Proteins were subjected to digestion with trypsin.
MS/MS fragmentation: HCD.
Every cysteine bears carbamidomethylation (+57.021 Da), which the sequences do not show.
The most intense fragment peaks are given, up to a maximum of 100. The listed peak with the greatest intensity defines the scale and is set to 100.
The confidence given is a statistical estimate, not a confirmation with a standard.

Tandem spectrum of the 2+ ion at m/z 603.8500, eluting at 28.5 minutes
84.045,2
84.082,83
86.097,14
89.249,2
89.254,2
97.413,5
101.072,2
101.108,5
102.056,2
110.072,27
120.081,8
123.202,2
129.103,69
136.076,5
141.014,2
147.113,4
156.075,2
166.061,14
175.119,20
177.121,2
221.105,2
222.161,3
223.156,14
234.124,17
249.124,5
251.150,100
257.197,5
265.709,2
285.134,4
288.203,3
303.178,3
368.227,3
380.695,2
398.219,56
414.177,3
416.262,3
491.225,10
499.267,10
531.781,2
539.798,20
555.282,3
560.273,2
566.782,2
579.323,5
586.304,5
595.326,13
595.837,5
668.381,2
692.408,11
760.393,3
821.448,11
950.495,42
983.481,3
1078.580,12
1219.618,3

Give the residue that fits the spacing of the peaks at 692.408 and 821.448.
The residue mass of glutamate (E) is 129.043, which matches the gap of 129.040.

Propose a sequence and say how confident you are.
KKEELYLQR 90%

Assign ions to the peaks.
175.119 = y1 +R, 303.178 = y2 +Q, 416.262 = y3 +L, 579.323 = y4 +Y, 692.408 = y5 +L, 821.448 = y6 +E, 950.495 = y7 +E, 1078.580 = y8 +K, 539.798 = y8 2+, 257.197 = b2 +KK, 368.227 = b3-H2O, 101.108 = a1, 595.326 = parent-NH3 2+, 84.045 = imm(E-H2O), 84.082 = imm(K-NH3), 86.097 = imm(L/I), 101.072 = imm(Q), 102.056 = imm(E), 136.076 = imm(Y)

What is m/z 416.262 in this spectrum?
Peak m/z 416.262 -> y3: the last 3 residues (LQR), charge 1+.

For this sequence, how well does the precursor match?
We calculate m/z 603.8457, so the error is +7.1 ppm.

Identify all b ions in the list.
b2.